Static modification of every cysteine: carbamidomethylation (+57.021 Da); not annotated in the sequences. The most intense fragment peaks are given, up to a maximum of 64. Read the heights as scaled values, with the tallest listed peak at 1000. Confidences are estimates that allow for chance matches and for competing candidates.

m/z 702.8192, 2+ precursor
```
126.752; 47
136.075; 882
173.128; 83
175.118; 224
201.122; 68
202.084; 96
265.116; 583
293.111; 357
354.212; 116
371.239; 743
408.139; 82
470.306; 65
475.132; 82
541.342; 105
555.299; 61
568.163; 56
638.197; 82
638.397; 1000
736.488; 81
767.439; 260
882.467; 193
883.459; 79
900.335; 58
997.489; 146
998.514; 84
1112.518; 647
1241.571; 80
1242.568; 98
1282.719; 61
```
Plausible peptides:
1. YEDDDEPAVPVR (99%)
Modifications: none
Chemical formula: C60H89N15O24
Precursor error: +2.4 ppm
Matched intensity: 88%
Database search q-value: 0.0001
Species: Caenorhabditis elegans
Neutral mass: 1403.624 Da
Order not fixed by the main ion series: P10-V11
Fragment annotation: 136.075 -> Imm-Y; 175.118 -> y1; 265.116 -> a2; 293.111 -> b2; 354.212 -> y3-NH3; 371.239 -> y3; 408.139 -> b3; 470.306 -> y4; 475.132 -> int EDDD; 541.342 -> y5; 638.197 -> b5; 638.397 -> y6; 767.439 -> y7; 882.467 -> y8; 997.489 -> y9; 1112.518 -> y10; 1241.571 -> y11; 1242.568 -> y11 13C

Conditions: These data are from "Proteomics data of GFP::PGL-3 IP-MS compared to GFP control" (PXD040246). This one is from Caenorhabditis elegans. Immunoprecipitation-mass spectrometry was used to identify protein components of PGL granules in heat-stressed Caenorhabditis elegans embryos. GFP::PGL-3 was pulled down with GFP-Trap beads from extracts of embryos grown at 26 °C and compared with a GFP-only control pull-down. Sample conditions: material: embryos; treatment: heat stress (26 °C); extract: GFP-Trap immunoprecipitation. The peptides result from digestion with trypsin. Spectra were recorded on Orbitrap Exploris 480 using HCD fragmentation.